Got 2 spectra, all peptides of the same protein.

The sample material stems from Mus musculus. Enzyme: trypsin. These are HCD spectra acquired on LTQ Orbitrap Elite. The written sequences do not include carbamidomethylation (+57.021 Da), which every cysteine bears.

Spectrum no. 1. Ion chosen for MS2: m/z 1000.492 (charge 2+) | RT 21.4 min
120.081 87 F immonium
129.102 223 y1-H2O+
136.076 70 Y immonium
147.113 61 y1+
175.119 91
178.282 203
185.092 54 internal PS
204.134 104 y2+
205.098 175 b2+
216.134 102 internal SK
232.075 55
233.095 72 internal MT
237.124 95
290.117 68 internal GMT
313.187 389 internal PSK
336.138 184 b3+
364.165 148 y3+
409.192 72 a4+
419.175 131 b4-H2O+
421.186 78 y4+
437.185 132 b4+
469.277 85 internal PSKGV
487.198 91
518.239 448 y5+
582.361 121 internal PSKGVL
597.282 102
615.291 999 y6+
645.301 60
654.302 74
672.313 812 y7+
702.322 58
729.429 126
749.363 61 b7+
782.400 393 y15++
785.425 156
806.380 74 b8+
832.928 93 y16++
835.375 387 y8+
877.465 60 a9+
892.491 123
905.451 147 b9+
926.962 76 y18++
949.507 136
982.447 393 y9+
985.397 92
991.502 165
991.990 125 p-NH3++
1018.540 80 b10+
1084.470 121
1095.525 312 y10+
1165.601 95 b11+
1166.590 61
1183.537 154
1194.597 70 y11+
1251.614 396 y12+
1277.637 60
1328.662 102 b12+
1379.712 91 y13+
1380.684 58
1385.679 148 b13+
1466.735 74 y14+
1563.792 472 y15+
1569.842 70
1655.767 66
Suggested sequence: FGMTPSKGVLFYGPPGCGK (almost certain)

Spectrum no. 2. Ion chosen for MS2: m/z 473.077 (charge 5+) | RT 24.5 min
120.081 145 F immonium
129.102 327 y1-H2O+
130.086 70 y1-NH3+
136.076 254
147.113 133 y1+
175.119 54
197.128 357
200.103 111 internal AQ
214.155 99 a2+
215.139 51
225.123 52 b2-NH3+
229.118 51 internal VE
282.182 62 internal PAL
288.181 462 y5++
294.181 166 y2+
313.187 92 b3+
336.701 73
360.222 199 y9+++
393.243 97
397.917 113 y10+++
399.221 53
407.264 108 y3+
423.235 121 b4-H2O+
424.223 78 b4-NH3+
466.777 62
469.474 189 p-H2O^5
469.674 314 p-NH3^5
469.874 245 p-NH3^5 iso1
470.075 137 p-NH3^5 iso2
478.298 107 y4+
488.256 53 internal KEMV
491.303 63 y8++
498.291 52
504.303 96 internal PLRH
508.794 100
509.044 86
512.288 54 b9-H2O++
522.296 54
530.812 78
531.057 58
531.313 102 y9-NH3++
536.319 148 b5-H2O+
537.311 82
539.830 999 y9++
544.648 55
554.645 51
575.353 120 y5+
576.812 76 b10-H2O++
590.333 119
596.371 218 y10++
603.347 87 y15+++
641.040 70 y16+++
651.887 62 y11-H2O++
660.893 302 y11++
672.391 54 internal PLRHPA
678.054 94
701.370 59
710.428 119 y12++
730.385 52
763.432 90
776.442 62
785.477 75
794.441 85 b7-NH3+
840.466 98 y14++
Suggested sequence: QLAQIKEMVELPLRHPALFK (almost certain)

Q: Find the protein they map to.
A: Transitional endoplasmic reticulum ATPase (Vcp, Q01853).

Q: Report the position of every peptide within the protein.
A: QLAQIKEMVELPLRHPALFK (212-231), FGMTPSKGVLFYGPPGCGK (506-524).

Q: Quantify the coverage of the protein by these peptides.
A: Coverage 5% (39/806 residues).